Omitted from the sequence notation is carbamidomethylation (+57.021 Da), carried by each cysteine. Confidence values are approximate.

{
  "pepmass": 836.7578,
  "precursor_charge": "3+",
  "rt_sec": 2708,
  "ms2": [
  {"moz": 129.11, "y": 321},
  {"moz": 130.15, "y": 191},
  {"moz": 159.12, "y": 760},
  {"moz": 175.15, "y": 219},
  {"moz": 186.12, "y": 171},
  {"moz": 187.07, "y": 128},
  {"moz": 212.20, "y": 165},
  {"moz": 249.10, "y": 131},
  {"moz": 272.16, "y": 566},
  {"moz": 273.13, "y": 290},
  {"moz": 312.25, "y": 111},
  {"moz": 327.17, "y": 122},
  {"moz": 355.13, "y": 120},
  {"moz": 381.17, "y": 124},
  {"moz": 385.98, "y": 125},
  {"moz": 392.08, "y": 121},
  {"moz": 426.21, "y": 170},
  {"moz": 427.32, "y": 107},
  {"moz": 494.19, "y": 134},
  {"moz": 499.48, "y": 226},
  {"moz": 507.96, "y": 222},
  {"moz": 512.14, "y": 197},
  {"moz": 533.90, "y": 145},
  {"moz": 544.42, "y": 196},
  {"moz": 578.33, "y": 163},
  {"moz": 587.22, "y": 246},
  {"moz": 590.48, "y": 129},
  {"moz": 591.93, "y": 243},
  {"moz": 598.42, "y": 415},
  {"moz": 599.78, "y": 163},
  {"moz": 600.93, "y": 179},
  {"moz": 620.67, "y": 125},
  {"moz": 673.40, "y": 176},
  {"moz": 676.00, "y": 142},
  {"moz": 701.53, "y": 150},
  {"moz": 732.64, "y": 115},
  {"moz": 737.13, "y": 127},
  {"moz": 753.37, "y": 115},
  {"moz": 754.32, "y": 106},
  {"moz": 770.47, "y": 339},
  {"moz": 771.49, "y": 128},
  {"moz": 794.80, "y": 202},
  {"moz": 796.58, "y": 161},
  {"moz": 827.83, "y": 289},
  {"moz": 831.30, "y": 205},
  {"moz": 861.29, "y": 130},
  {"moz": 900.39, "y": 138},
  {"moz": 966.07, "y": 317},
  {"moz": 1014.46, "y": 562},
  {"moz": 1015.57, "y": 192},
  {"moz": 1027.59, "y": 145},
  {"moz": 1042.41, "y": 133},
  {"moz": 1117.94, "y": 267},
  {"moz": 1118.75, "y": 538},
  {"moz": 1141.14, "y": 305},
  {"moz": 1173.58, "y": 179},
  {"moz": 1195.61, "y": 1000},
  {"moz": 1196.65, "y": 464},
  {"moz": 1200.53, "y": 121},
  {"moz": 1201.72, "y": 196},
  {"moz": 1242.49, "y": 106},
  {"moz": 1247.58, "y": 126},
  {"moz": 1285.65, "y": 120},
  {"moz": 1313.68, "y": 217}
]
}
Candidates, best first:
- VGGTRDDQANWLPAQEPEQLRK	90%
Modifications: none | Elemental formula: C107H170N34O36 | Theoretical neutral mass: 2507.2517 Da | Precursor mass error: -0.1 ppm | Intensity explained: 43% | Bond coverage: 8 of 21 | Species: Mycolicibacterium smegmatis | Neutral mass: 2507.252 Da | Order not shown by the fragments: V1-A9, P13-A14, Q15-E16, Q19-K22
Peak labels:
544.42: y4+
673.40: y5+
770.47: y6+
385.98: y6++
1027.59: y8+
1195.61: y10+
598.42: y10++
900.39: b9+
1014.46: b10+
507.96: b10++
1200.53: b11+
600.93: b11++
1313.68: b12+
591.93: b11-H2O++
186.12: a3+
129.11: a2+ or y1-H2O+
159.12: imm(W)
771.49: y6+ isotope
1015.57: b10+ isotope
1196.65: y10+ isotope

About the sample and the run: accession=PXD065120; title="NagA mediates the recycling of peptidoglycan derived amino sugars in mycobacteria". Organism(s): Mycolicibacterium smegmatis. Sample details: material: whole cells; medium: Middlebrook 7H9; time: mid-exponential phase (OD600 0.8); genotype: nagA deletion mutant. Protein cleavage by trypsin. The measurements were made on Orbitrap Fusion. MS2 resolution: low (0.5 m/z tolerance).